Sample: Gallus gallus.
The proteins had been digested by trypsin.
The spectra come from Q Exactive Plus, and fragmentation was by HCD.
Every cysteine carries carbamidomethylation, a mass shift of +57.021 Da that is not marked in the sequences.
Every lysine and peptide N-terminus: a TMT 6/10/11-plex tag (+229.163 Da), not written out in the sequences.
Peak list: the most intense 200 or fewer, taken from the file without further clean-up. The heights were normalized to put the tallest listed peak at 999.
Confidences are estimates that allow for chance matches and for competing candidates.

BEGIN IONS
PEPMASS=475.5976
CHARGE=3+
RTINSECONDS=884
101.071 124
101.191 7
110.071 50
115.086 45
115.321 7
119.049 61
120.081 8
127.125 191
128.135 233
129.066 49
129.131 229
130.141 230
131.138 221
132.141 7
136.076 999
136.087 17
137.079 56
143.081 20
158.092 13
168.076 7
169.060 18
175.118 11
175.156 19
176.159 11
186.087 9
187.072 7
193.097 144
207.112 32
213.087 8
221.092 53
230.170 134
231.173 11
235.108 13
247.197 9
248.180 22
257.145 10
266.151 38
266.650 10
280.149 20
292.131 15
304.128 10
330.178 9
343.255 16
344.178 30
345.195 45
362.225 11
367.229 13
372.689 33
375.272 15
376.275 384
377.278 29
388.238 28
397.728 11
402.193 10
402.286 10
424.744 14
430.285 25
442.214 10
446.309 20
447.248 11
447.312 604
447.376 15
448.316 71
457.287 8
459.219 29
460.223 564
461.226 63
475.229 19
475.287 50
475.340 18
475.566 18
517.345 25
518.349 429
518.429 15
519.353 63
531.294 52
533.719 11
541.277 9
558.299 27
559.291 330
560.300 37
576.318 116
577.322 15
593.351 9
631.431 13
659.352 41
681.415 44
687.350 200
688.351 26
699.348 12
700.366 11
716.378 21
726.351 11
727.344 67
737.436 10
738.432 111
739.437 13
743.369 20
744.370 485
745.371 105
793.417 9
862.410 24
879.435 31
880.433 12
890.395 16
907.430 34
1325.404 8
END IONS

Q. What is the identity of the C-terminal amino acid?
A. The residue is lysine (K).

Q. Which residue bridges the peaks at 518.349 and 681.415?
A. Peak-to-peak difference 163.066; matches tyrosine (Y), residue mass 163.063.

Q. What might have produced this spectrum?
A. DDVQGYAAK
How sure: confident

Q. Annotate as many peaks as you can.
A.
imm(Y) 136.08
y2 447.31
b2 460.22
b5 744.37
y3 518.35
y1 376.28
b3 559.29
tag reporter 128.14
tag reporter 130.14
tag reporter 129.13
tag reporter 131.14
b4 687.35
tag reporter 127.13
int GY-CO 193.10
whole tag 230.17
imm(Q) 101.07
y5 738.43
b5 iso1 745.37
y2 iso1 448.32
b5-NH3 727.34
y3 iso1 519.35
b2 iso1 461.23
imm(Y) iso1 137.08
int GY 221.09
a3 531.29
b1 345.20
int AA-CO 115.09
y4 681.42
a4 659.35
b6 907.43
int YA-CO 207.11
a6 879.44
y1 iso1 377.28
b4 iso1 688.35
y2-NH3 430.29
a5 716.38
int AA 143.08
int GYA 292.13
y5 iso1 739.44
int YA 235.11
int QG-CO 158.09
a6 iso1 880.43
whole tag iso1 231.17
b2-H2O 442.21
b3-H2O 541.28
int QG 186.09
tag reporter iso1 132.14

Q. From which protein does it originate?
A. AP-2 complex subunit alpha (AP2A2, A0A1D5NV94), residues 473 to 481 (shared; other genes: 1).

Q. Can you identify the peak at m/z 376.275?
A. The signal at m/z 376.275 is annotated y1: the last residue (K), charge 1+.

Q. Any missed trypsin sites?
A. None present.

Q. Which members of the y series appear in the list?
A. y1, y2, y3, y4 and y5.